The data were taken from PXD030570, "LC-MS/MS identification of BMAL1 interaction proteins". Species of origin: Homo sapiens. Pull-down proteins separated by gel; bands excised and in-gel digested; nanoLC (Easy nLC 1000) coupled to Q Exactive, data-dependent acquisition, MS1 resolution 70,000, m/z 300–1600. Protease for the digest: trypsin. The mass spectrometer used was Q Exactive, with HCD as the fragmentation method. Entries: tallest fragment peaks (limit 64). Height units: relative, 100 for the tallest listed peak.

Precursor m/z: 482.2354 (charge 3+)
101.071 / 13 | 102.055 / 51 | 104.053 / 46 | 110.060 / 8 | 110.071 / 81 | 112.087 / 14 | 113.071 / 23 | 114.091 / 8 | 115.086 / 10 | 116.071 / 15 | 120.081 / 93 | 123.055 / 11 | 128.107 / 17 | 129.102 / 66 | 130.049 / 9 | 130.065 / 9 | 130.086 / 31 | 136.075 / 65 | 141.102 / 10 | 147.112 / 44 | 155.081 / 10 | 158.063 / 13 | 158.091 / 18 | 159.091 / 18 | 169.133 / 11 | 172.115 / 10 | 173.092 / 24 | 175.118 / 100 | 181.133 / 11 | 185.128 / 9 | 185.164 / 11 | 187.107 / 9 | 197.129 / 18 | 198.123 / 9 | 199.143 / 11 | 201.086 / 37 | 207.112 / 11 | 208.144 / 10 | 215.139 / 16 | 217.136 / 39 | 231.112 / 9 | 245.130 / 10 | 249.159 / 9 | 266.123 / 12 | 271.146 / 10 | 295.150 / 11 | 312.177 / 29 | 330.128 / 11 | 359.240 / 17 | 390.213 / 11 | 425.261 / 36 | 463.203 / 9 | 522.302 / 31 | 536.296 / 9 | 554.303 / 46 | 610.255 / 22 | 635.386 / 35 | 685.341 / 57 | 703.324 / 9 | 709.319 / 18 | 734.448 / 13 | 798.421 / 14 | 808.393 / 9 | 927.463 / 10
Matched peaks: 175.118: y1 | 110.071: immonium H | 685.341: y5 | 102.055: immonium E | 104.053: immonium M | 554.303: y4 | 425.261: y3 | 312.177: y2 | 158.091: y1-NH3 | 112.087: immonium R-NH3 | 798.421: y6 | 330.128: int. AEE | 295.150: y2-NH3 | 927.463: y7 | 536.296: y4-H2O
Assignment: (cam)-M(ox)IAEEIMEIHR 55%; else M(ox)IAE(cam)EIMEIHR 15%; else anything else 30%